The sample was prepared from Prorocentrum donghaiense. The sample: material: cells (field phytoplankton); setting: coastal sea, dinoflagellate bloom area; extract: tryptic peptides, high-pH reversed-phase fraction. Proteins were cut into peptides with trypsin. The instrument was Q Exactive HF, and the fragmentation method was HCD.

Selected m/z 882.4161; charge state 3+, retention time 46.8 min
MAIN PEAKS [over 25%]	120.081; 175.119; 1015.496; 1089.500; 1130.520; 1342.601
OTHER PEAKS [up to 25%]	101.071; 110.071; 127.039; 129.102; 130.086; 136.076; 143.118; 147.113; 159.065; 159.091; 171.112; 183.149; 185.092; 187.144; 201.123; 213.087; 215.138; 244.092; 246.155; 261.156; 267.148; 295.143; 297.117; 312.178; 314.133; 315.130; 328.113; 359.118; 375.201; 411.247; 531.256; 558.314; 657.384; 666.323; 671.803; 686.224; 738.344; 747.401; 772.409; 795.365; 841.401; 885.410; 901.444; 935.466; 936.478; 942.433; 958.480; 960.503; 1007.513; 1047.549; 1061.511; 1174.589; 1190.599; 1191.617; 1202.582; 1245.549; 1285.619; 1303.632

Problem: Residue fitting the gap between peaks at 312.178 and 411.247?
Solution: The gap equals 99.069 and corresponds to valine (V), which has a residue mass of 99.068.

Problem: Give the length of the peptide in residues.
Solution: It has 23 residues.

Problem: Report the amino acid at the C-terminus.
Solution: Arginine, R.

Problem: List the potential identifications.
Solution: FFEDKGFGFITPEDGGEDVFVHR
Conf.: near certain

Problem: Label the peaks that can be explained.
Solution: imm F (120.08) | y_1 (175.12) | y_9 (1015.50) | y_10 (1130.52) | a_2 (267.15) | y_4 (558.31) | y_2 (312.18) | y_5 (657.38) | y_6 (772.41) | y_3 (411.25) | b_2 (295.14) | y_8 (958.48) | imm H (110.07) | y_7 (901.44) | int. GGE (244.09) | int. EDGG (359.12)

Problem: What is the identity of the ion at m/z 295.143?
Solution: It is b_2 at m/z 295.143: the first 2 residues (FF), charge 1+.

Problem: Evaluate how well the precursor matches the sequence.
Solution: theoretical_mz=882.4151; error=+1.2 ppm.

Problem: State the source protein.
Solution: CSD domain-containing protein (PCOR1329_LOCUS58015, A0ABN9VID6, Prorocentrum cordatum), residues 222 to 244 (shared; other genes: 2).